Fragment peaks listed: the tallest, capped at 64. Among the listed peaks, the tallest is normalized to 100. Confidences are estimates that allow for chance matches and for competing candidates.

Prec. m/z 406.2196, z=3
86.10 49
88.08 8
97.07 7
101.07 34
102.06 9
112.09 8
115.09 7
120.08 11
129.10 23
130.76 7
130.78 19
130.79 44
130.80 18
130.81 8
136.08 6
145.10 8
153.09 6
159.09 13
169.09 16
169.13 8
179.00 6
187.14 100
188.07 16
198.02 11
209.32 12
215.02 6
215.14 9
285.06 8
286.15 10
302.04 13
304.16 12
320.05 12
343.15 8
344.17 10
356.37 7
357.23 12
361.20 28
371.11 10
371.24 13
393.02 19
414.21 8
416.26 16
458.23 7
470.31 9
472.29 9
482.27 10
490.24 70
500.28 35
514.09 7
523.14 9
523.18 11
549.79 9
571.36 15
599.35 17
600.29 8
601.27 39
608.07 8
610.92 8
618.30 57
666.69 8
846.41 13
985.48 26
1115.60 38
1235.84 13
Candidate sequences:
- TLREVQERW (confidence 0.99)
Theoretical neutral mass: 1215.6360 Da; Mass error: +0.8 ppm; Share of listed intensity explained: 59%; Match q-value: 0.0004; Neutral mass: 1215.637 Da; Residues the ladder does not order: R8-W9
Peak identities: {"86.10": "immonium L/I", "101.07": "immonium Q", "102.06": "immonium E", "112.09": "immonium R-NH3", "159.09": "immonium W", "187.14": "a2+", "215.14": "b2+", "286.15": "int(RE)", "344.17": "y2-NH3+", "361.20": "y2+", "371.24": "b3+", "414.21": "int(QER)", "472.29": "a4+", "482.27": "b4-H2O+", "490.24": "y3+", "500.28": "b4+", "549.79": "y8-NH3++", "571.36": "a5+", "599.35": "b5+", "600.29": "y4-H2O+", "601.27": "y4-NH3+", "618.30": "y4+", "846.41": "y6+", "985.48": "y7-NH3+", "1115.60": "y8+"}

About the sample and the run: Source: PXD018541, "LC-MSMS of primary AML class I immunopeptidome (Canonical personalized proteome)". The origin of the sample is Homo sapiens. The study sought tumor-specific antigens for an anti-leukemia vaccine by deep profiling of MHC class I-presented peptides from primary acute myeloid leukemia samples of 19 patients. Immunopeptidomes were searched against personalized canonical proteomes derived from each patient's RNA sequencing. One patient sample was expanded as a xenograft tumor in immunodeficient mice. About 98 million thawed leukemic blasts were snap-frozen. MHC class I peptides were immunopurified and analysed by label-free LC-MS/MS on a Q Exactive HF, mostly in two technical replicates per sample. Conditions of this sample: material: leukemic blasts; clinical group: acute myeloid leukemia; extract: MHC class I peptides. Protease: none. Measured on Q Exactive HF.